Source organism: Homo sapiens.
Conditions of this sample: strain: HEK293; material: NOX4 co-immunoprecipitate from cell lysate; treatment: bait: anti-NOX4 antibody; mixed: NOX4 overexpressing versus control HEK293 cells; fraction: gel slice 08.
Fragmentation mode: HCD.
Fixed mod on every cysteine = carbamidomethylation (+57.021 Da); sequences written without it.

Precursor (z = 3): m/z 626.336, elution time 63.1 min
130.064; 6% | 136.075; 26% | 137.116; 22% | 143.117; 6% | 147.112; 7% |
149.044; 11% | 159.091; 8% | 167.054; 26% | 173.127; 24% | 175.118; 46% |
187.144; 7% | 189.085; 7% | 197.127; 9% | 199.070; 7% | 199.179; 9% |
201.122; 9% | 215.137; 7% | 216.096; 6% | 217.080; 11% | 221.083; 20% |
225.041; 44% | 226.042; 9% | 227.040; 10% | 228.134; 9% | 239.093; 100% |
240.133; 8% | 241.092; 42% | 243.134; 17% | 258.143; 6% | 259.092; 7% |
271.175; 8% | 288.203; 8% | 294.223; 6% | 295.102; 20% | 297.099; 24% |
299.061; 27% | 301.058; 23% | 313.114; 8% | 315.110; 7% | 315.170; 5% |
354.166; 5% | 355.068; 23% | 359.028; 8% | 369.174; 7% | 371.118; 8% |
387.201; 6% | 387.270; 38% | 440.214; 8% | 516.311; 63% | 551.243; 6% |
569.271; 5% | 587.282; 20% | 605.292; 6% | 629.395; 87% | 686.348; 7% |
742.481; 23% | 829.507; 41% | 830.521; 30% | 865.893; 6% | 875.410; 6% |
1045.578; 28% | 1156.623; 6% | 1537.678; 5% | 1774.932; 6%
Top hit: EKEAFVQSESIIEVLR
Conf.: very strong
Modifications: none; Elemental formula: C83H137N21O28; Calculated mass: 1875.9942 Da; Matched intensity: 37%; Precursor neutral mass: 1875.986 Da
Annotation:
- 175.118: y(1)
- 240.133: b(2)-H2O
- 258.143: b(2)
- 271.175: y(2)-NH3
- 288.203: y(2)
- 369.174: b(3)-H2O
- 387.270: y(3)
- 440.214: b(4)-H2O
- 516.311: y(4)
- 587.282: b(5)-H2O
- 605.292: b(5)
- 629.395: y(5)
- 686.348: b(6)-H2O
- 742.481: y(6)
- 829.507: y(7)
- 1045.578: y(9)
- 1156.623: y(10)-NH3